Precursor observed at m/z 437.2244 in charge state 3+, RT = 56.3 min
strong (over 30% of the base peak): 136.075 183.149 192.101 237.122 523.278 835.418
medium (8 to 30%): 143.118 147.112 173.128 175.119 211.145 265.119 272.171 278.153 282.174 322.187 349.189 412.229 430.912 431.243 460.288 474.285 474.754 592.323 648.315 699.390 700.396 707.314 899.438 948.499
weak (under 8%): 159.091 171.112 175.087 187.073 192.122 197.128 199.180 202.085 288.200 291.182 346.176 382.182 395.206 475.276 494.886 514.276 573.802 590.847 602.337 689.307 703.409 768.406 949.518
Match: YTPLKENWMK
Confidence: secure
Mods: none
Theoretical neutral mass: 1308.6536 Da
Error: -1.7 ppm
Bond coverage: 7 of 9
Residues whose order the peaks leave open: E6-W8
Ions assigned:
imm. Y 136.075
y8++ 523.278
a2 237.122
y6 835.418
internal-PL-CO 183.149
y1 147.112
y7 948.499
y5 707.314
b2 265.119
internal-PL 211.145
y8+++ 349.189
y7++ 474.754
y2 278.153
y5-H2O 689.307
imm. W 159.091
internal-PLKENW 768.406
y8-H2O++ 514.276
y9++ 573.802

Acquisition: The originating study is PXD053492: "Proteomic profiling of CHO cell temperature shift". The sample under study is from Cricetulus griseus. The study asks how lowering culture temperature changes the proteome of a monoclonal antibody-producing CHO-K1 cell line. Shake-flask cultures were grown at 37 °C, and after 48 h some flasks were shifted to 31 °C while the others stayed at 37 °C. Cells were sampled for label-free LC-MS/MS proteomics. The sample: strain: CHO-K1 (monoclonal antibody producing); material: cells; medium: SFM-II; treatment: 37 °C (no shift). Digested with trypsin. Instrument: Orbitrap Eclipse; fragmentation: HCD.